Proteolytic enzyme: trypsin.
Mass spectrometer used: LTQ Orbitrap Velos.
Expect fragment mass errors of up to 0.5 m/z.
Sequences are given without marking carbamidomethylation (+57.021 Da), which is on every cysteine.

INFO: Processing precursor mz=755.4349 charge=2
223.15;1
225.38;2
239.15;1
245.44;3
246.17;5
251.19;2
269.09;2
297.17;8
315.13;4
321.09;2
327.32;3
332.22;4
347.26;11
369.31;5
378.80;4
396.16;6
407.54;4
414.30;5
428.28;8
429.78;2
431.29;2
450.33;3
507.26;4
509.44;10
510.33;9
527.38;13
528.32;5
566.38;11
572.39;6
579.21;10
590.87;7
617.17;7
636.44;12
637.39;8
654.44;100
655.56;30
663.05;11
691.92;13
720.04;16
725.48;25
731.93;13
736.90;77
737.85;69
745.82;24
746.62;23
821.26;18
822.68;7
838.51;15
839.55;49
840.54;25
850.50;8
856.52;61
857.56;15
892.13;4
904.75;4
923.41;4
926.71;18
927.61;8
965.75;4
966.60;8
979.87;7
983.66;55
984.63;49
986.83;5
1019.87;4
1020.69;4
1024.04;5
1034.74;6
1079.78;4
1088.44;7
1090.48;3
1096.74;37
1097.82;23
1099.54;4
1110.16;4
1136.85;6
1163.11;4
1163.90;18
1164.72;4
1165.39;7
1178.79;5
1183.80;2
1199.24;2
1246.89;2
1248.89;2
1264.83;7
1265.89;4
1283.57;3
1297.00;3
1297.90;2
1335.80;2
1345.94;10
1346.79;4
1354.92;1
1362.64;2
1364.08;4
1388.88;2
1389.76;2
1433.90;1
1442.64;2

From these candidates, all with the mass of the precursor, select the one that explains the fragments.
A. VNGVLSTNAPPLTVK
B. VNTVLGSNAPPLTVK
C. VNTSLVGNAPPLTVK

VNTVLGSNAPPLTVK, choice B.

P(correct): 0.99
Fragment matches: 246.17 (y2), 297.17 (b3-H2O), 315.13 (b3), 347.26 (y3), 414.30 (b4), 509.44 (b5-H2O), 527.38 (b5), 528.32 (b5 13C), 566.38 (b6-H2O), 636.44 (y6-H2O), 654.44 (y6), 655.56 (y6 13C), 725.48 (y7), 838.51 (b9-H2O), 839.55 (y8), 840.54 (y8 13C), 856.52 (b9), 857.56 (b9 13C), 926.71 (y9), 927.61 (y9 13C), 966.60 (y10-NH3), 983.66 (y10), 1096.74 (y11), 1097.82 (y11 13C), 1178.79 (y12-NH3), 1264.83 (b13), 1265.89 (b13 13C), 1335.80 (a14), 1345.94 (b14-H2O)